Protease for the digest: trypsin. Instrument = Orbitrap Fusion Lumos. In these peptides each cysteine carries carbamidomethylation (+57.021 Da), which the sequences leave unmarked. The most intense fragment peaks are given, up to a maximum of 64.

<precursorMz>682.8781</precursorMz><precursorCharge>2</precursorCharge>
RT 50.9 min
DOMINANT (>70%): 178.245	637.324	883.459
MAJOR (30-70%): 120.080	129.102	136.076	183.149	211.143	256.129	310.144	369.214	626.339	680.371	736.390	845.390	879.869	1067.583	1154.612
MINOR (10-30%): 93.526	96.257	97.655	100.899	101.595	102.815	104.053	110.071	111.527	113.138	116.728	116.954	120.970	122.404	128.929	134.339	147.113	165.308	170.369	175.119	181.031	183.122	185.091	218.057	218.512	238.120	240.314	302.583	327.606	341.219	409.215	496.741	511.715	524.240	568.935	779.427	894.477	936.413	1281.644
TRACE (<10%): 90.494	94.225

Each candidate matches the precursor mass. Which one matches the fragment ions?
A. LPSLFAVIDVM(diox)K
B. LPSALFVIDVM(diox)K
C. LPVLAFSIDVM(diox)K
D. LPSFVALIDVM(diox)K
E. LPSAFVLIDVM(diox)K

B: LPSALFVIDVM(diox)K. How many b and y ions does each candidate match? 10 for A, 12 for B, 8 for C, 9 for D and 10 for E.

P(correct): 90%
Fragment annotation:
imm. M	104.053
imm. F	120.080
y1-H2O	129.102
y1	147.113
a2	183.149
internal-PS	185.091
b2	211.143
internal-PSA-H2O	238.120
internal-PSA	256.129
y2	310.144
a4	341.219
b4	369.214
y3	409.215
y4	524.240
y11++	626.339
y5	637.324
y6	736.390
y7	883.459
y9	1067.583
y10	1154.612